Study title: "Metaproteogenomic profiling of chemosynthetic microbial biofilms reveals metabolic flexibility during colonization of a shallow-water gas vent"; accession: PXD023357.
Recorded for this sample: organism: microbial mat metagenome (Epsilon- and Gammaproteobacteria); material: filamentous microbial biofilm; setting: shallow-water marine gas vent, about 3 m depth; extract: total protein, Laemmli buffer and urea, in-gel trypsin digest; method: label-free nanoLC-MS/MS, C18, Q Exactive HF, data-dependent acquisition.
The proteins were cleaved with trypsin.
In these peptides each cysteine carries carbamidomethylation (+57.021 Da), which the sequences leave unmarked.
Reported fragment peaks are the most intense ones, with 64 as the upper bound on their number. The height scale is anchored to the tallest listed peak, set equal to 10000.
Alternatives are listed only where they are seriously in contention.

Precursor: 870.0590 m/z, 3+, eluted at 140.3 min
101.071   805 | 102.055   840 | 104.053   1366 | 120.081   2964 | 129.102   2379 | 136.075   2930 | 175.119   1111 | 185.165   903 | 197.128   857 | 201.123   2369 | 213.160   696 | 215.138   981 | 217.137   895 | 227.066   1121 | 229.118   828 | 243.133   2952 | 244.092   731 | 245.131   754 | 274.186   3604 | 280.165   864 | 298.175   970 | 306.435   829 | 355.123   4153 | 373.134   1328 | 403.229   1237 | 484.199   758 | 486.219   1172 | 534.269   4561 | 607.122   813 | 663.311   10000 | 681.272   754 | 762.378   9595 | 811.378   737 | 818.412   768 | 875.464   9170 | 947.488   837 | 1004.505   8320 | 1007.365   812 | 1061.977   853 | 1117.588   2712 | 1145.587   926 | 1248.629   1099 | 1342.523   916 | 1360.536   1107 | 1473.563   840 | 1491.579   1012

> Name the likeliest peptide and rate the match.
EDQLDEEDKEEMLELVEMEVR, probability 0.99

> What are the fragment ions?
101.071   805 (Q immonium) | 102.055   840 (a1) | 104.053   1366 (M immonium) | 120.081   2964 (?) | 129.102   2379 (?) | 136.075   2930 (?) | 175.119   1111 (y1) | 185.165   903 (int LV-CO) | 197.128   857 (?) | 201.123   2369 (int LD-CO) | 213.160   696 (int LV) | 215.138   981 (int LE-CO) | 217.137   895 (int ML-CO) | 227.066   1121 (b2-H2O) | 229.118   828 (int LD) | 243.133   2952 (int LE) | 244.092   731 (int DQ) | 245.131   754 (int ML) | 274.186   3604 (y2) | 280.165   864 (?) | 298.175   970 (?) | 306.435   829 (?) | 355.123   4153 (b3-H2O) | 373.134   1328 (b3) | 403.229   1237 (y3) | 484.199   758 (?) | 486.219   1172 (b4) | 534.269   4561 (y4) | 607.122   813 (?) | 663.311   10000 (y5) | 681.272   754 (?) | 762.378   9595 (y6) | 811.378   737 (?) | 818.412   768 (?) | 875.464   9170 (y7) | 947.488   837 (?) | 1004.505   8320 (y8) | 1007.365   812 (?) | 1061.977   853 (y17++) | 1117.588   2712 (y9) | 1145.587   926 (?) | 1248.629   1099 (y10) | 1342.523   916 (b11-H2O) | 1360.536   1107 (b11) | 1473.563   840 (b12-H2O) | 1491.579   1012 (b12)